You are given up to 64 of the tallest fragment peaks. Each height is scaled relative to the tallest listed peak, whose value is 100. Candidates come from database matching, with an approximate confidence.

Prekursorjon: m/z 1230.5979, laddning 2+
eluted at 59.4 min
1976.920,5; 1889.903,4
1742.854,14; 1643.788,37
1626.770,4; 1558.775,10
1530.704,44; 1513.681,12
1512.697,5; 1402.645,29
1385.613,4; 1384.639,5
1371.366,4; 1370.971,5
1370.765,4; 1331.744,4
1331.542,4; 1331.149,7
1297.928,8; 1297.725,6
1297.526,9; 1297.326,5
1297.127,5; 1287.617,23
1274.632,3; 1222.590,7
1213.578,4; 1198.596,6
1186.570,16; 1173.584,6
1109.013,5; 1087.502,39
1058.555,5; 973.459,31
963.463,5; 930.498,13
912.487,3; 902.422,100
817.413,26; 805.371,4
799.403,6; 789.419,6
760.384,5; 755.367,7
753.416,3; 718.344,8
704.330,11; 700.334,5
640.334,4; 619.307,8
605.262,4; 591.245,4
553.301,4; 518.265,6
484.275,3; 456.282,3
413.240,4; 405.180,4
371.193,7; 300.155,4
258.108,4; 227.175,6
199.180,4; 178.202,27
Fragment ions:
199.180 a2+
227.175 b2+
258.108 internal-GEA
300.155 internal-LGE
371.193 internal-LGEA
405.180 internal-ASM(ox)V
413.240 b4+
456.282 a5+
484.275 b5+
553.301 b6-H2O+
619.307 y5+
700.334 b7-H2O+
718.344 b7+
753.416 b8-CH4SO+
789.419 a8+
799.403 b8-H2O+
805.371 y7+
817.413 b8+
902.422 y8+
912.487 b9-H2O+
930.498 b9+
973.459 y9+
1058.555 b10+
1087.502 y10+
1109.013 y21-NH3++
1173.584 b11+
1186.570 y11+
1198.596 precursor-CH4SO++
1274.632 b12+
1287.617 y12+
1384.639 y13-H2O+
1385.613 y13-NH3+
1402.645 y13+
1512.697 y14-H2O+
1513.681 y14-NH3+
1530.704 y14+
1558.775 b15+
1626.770 y15-NH3+
1643.788 y15+
1742.854 y16+
1889.903 y17+
1976.920 y18+
Putative IDs:
1) ILGEASM(ox)VIQDTVNAPGERISDE [99%]
Elemental formula: C102H170N28O40S; Precursor mass error: -1.5 ppm; Cleavages seen: 15 of 22; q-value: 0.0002; Neutral mass: 2459.181 Da; Order taken from the database: G3-E4, G17-E18, R19-E23

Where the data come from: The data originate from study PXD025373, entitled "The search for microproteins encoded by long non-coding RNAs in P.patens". The sample derives from Physcomitrium patens. Experimental condition: material: gametophore; extract: endogenous peptides. The experiment did not involve protease digestion of the sample. Fragmentation was carried out by HCD, with Q Exactive HF as the instrument.